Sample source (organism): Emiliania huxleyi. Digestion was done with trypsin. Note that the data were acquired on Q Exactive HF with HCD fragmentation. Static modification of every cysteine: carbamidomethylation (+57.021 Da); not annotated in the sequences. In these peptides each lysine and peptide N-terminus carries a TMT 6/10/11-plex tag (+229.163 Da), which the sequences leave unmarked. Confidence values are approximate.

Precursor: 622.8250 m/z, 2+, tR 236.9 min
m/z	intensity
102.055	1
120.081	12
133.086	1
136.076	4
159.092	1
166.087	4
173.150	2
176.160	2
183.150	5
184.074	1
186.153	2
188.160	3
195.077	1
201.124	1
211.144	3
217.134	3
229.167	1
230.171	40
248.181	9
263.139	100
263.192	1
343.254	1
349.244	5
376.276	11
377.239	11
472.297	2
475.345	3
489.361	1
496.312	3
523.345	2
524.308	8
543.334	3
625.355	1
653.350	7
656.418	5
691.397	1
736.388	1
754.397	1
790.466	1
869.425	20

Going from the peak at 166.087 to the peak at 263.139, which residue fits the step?
Gap: 97.052 | Match: proline (P) | Residue mass: 97.053

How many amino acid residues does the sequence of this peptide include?
8 residues.

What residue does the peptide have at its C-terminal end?
Phenylalanine [F].

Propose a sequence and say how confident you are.
FFETDLPF
Estimated confidence: 99%

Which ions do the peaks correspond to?
102.055 immonium E, 120.081 immonium F, 166.087 y1, 183.150 LP-CO internal, 211.144 LP internal, 230.171 intact tag, 263.139 y2, 349.244 a1, 377.239 b1, 496.312 a2, 524.308 b2, 625.355 a3, 653.350 b3, 736.388 b4-H2O, 754.397 b4, 869.425 b5

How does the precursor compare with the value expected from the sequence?
The computed m/z is 622.8237; the error is therefore +2.1 ppm.

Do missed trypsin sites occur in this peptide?
It has none.

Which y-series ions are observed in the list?
y1 and y2.